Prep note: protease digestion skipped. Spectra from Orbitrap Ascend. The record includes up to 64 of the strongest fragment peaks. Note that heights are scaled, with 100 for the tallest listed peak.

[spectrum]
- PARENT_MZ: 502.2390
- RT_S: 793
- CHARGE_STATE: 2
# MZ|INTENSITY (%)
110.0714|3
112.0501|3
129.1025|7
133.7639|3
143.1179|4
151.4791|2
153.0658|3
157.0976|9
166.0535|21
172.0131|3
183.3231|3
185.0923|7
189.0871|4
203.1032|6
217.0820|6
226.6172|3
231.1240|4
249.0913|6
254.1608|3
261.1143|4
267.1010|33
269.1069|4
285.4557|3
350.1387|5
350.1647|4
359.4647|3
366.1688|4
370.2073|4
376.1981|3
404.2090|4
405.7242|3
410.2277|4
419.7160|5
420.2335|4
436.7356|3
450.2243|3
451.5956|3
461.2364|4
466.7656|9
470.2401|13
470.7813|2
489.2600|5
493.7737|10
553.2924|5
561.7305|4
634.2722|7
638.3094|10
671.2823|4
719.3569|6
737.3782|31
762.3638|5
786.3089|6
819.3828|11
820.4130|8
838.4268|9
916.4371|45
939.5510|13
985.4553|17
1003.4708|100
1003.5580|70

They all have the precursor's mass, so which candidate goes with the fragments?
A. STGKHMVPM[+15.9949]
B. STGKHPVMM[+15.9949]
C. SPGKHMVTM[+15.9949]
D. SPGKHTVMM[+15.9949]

Choice C (SPGKHMVTM[+15.9949]).

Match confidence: 0.99
Annotated peaks: 166.05 -> y_1 +M[+15.9949], 267.10 -> y_2 +T, 366.17 -> y_3 +V, 634.27 -> y_5 +HM, 762.36 -> y_6 +K, 819.38 -> y_7 +G, 916.44 -> y_8 +P, 185.09 -> b_2 +SP, 370.21 -> b_4 +GK, 638.31 -> b_6 +HM, 737.38 -> b_7 +V, 838.43 -> b_8 +T, 419.72 -> b_8++, 203.10 -> y_2-CH4SO, 249.09 -> y_2-H2O, 489.26 -> b_5-H2O, 820.41 -> b_8-H2O, 157.10 -> a_2, 470.24 -> prec-CH4SO++, 1003.47 -> prec, 420.23 -> int PGKH, 110.07 -> immonium H